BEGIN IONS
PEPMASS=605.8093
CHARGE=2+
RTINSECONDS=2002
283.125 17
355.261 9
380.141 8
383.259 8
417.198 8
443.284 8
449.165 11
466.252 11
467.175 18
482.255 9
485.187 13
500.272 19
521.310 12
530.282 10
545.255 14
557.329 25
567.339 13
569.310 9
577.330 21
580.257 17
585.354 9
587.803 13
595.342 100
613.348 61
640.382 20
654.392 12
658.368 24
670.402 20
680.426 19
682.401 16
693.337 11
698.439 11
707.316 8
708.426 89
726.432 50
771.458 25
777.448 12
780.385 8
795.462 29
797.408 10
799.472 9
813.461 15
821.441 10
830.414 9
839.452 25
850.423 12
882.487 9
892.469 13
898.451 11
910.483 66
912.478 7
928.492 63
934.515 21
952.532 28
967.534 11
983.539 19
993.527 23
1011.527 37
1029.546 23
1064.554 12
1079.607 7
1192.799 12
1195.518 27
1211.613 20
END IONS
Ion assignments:
- 283.125: y2
- 380.141: y3-H2O
- 417.198: internal LSDT
- 467.175: y4-H2O
- 482.255: b4-H2O
- 485.187: y4
- 500.272: b4
- 580.257: y5-H2O
- 585.354: a5
- 595.342: b5-H2O
- 613.348: b5
- 693.337: y6-H2O
- 698.439: a6
- 708.426: b6-H2O
- 726.432: b6
- 795.462: b7-H2O
- 813.461: b7
- 821.441: y7-H2O
- 839.452: y7
- 910.483: b8-H2O
- 928.492: b8
- 934.515: y8-H2O
- 952.532: y8
- 1011.527: b9-H2O
- 1029.546: b9
- 1064.554: y9-NH3
First choice: EELKILSDTY
Est. probability: 99%
Close rivals: none close
Mods: none
Calculated mass: 1209.6129 Da
Precursor error: -7.3 ppm
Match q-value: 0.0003
Protein match: HAUS augmin-like complex subunit 4 (HAUS4, Q9H6D7)
Species: Homo sapiens
Measured neutral mass: 1209.604 Da

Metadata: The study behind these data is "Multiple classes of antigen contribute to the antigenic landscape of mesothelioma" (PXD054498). Species of origin: Homo sapiens. Sample conditions: material: pleural effusion cells; clinical group: epithelioid malignant pleural mesothelioma; extract: HLA class I peptides (W6/32 immunoprecipitation). The analysis was done without digesting the sample with a protease. Instrument used: Bruker Daltonics timsTOF series.